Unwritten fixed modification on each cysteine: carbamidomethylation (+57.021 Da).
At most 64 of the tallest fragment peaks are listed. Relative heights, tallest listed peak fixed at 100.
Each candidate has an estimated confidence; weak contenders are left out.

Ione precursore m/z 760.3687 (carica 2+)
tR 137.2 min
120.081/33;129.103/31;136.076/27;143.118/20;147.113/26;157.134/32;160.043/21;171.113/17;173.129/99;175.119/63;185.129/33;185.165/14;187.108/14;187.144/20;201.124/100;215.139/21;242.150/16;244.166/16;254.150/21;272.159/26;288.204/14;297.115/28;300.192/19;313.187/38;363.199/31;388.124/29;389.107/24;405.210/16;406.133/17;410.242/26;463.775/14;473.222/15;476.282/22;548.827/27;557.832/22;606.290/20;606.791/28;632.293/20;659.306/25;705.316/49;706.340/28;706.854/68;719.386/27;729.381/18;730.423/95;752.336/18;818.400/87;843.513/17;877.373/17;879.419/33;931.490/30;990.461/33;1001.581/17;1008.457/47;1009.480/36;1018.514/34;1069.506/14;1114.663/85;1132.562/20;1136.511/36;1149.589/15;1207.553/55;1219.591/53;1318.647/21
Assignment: ALQAQECGWITSR, firm, 99%
Formula: C64H102N20O21S; Theoretical neutral mass: 1518.7249 Da; Mass error: -1.4 ppm; Intensity explained: 22%; Bonds covered: 9 of 12; Cleavage: one end was not made by the enzyme
Explained peaks: 157.134: a2, 175.119: y1, 185.129: b2, 313.187: b3, 363.199: y3, 476.282: y4, 659.306: y11-H2O²⁺, 719.386: y6, 879.419: y7, 1008.457: y8, 1136.511: y9, 1207.553: y10

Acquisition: Enzyme: trypsin. Fragmentation was carried out by HCD, with Q Exactive as the instrument.